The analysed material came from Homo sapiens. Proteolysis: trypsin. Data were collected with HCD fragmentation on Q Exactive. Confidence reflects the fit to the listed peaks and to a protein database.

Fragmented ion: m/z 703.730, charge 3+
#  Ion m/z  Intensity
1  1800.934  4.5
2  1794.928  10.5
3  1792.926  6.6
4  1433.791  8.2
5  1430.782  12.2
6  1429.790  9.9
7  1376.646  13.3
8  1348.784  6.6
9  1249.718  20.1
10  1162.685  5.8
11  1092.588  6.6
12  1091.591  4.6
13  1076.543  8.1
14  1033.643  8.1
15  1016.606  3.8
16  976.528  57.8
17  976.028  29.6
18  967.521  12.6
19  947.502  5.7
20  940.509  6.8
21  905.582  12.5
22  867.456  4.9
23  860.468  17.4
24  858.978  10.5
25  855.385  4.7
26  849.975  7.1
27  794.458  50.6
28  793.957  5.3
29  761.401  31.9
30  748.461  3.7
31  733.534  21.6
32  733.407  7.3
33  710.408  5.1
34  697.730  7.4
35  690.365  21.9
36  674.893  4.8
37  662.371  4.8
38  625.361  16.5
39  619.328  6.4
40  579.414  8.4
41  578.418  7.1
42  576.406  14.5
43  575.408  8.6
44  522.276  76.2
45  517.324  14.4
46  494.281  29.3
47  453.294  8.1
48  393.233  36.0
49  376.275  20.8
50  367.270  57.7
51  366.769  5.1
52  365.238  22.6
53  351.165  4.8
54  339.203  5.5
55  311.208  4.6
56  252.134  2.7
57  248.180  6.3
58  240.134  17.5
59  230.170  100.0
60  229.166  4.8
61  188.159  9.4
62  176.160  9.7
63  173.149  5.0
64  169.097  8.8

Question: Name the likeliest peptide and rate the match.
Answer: [TMT6plex]-YEPAAVSEQGDK[TMT6plex]K[TMT6plex]
How sure: 0.99
Could also be: none in contention

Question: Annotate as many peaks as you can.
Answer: 169.097 = PA internal | 230.170 = whole tag | 240.134 = PAA internal | 339.203 = PAAV internal | 365.238 = a1+ | 367.270 = y2++ | 376.275 = y1+ | 393.233 = b1+ | 453.294 = y4++ | 494.281 = a2+ | 517.324 = y5++ | 522.276 = b2+ | 619.328 = b3+ | 625.361 = y7++ | 662.371 = a4+ | 674.893 = y8++ | 690.365 = b4+ | 697.730 = precursor-H2O+++ | 710.408 = y9++ | 733.407 = a5+ | 733.534 = y2+ | 761.401 = b5+ | 794.458 = y11++ | 849.975 = y12-H2O++ | 858.978 = y12++ | 860.468 = b6+ | 867.456 = b12++ | 905.582 = y4+ | 947.502 = b7+ | 1016.606 = y5-NH3+ | 1033.643 = y5+ | 1076.543 = b8+ | 1162.685 = y6+ | 1249.718 = y7+ | 1348.784 = y8+ | 1376.646 = b11+

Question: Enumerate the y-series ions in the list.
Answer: y1, y2, y4, y5, y6, y7, y8, y9, y11 and y12.

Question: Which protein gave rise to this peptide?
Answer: Sodium/potassium-transporting ATPase subunit alpha-1 (ATP1A1, P05023), residues 10 to 22.